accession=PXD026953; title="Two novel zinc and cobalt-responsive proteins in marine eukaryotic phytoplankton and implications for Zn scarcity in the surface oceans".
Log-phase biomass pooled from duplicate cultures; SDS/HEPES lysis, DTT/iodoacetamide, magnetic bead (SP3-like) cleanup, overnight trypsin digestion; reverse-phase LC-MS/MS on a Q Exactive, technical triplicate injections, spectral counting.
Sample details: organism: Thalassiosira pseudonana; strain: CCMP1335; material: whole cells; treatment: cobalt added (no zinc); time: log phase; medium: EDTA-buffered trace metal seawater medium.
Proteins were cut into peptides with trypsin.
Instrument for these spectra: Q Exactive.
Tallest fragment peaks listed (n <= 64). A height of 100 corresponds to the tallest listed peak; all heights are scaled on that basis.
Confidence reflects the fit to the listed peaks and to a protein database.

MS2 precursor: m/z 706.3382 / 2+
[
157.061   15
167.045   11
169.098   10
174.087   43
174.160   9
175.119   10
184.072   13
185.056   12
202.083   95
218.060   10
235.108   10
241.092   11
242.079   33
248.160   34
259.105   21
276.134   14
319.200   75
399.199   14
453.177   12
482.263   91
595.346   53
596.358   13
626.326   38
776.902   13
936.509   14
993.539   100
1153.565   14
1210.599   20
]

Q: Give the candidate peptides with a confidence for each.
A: NSGC(cam)GGGNILYATK, 99%

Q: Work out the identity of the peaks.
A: 174.087 (a2); 184.072 (b2-18); 185.056 (b2-17); 202.083 (b2); 218.060 (GC(cam) internal); 235.108 (YA internal); 241.092 (b3-18); 242.079 (b3-17); 248.160 (y2); 259.105 (b3); 319.200 (y3); 482.263 (y4); 595.346 (y5); 936.509 (y9); 993.539 (y10); 1153.565 (y11); 1210.599 (y12)

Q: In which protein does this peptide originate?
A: Peptidase C1A papain C-terminal domain-containing protein (THAPS_264492, B5YLK0, Thalassiosira pseudonana), residues 67 to 80.

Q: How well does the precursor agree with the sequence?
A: We calculate m/z 706.3354, so the error is +4.0 ppm.

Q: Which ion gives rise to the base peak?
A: For m/z 993.539, the assignment is y10: the last 10 residues (GGGNILYATK), charge 1+.

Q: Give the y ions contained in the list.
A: y2, y3, y4, y5, y9, y10, y11 and y12.